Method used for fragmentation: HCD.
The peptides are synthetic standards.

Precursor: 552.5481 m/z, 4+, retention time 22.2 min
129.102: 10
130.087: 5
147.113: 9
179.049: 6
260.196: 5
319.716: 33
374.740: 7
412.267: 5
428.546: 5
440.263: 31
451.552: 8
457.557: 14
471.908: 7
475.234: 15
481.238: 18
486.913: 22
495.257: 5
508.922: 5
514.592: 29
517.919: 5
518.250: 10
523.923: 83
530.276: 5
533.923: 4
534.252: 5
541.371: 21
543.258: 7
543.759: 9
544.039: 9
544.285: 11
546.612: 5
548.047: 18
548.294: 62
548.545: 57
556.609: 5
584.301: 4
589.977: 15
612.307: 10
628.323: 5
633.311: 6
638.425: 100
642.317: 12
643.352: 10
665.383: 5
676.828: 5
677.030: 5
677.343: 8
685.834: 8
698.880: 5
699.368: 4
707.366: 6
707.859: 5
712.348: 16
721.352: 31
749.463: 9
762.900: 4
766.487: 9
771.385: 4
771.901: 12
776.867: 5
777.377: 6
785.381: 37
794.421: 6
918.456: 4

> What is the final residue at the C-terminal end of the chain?
Lysine, symbol K.

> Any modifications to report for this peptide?
Modifications to report: none.

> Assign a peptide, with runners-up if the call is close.
RPSVPQEQHSHSAQPPALLK
Posterior probability: 99%
Alternatives: none found

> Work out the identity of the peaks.
147.113 (y1) | 260.196 (y2) | 541.371 (y5) | 638.425 (y6) | 319.716 (y6 2+) | 766.487 (y7) | 643.352 (y12 2+) | 771.901 (y14 2+) | 589.977 (y16 3+) | 440.263 (b4) | 665.383 (b6) | 794.421 (b7) | 530.276 (b9 2+) | 642.317 (b11 2+) | 428.546 (b11 3+) | 685.834 (b12 2+) | 457.557 (b12 3+) | 721.352 (b13 2+) | 481.238 (b13 3+) | 785.381 (b14 2+) | 523.923 (b14 3+) | 612.307 (b17 3+) | 129.102 (y1-H2O) | 130.087 (y1-NH3) | 749.463 (y7-NH3) | 698.880 (y13-NH3 2+) | 762.900 (y14-H2O 2+) | 633.311 (b11-H2O 2+) | 676.828 (b12-H2O 2+) | 712.348 (b13-H2O 2+) | 776.867 (b14-NH3 2+) | 412.267 (a4) | 548.047 (precursor-H2O 4+) | 548.294 (precursor-NH3 4+) | 548.545 (precursor-NH3 4+ isotope)

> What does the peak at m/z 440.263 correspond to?
It is b4 at m/z 440.263: the first 4 residues (RPSV), charge 1+.

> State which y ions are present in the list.
y1, y2, y5, y6, y7, y12, y14 and y16.

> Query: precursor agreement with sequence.
The calculated m/z equals 552.5475; accordingly, the error equals +1.2 ppm.

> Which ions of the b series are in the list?
b4, b6, b7, b9, b11, b12, b13, b14 and b17.